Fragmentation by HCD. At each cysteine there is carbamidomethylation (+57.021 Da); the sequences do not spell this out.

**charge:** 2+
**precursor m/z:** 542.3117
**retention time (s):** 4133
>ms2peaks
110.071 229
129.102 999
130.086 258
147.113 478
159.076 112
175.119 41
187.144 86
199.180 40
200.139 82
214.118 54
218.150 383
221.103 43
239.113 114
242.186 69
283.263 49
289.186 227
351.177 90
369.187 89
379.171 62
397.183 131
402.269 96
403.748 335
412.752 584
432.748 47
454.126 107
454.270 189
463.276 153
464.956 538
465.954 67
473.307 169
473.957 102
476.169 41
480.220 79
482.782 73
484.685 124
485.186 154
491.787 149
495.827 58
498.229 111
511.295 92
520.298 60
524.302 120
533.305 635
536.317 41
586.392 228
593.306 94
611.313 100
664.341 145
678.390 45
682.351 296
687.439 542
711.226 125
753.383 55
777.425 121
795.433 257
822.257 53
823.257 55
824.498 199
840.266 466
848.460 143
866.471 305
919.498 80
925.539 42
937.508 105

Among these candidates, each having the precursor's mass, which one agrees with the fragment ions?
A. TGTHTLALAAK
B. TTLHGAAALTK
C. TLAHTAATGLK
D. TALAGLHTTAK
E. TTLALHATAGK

Select A (TGTHTLALAAK).

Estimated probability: 99%
Annotated peaks: 147.11 y1 +K; 218.15 y2 +A; 289.19 y3 +A; 402.27 y4 +L; 473.31 y5 +A; 586.39 y6 +L; 687.44 y7 +T; 824.50 y8 +H; 412.75 y8++; 925.54 y9 +T; 463.28 y9++; 491.79 y10++ +G; 159.08 b2 +TG; 397.18 b4 +TH; 498.23 b5 +T; 611.31 b6 +L; 682.35 b7 +A; 795.43 b8 +L; 866.47 b9 +A; 937.51 b10 +A; 129.10 y1-H2O; 130.09 y1-NH3; 200.14 y2-H2O; 403.75 y8-H2O++; 454.27 y9-H2O++; 482.78 y10-H2O++; 379.17 b4-H2O; 480.22 b5-H2O; 593.31 b6-H2O; 664.34 b7-H2O; 777.43 b8-H2O; 848.46 b9-H2O; 919.50 b10-H2O; 369.19 a4; 533.31 precursor-H2O++; 221.10 internal TH-H2O; 239.11 internal TH; 110.07 immonium H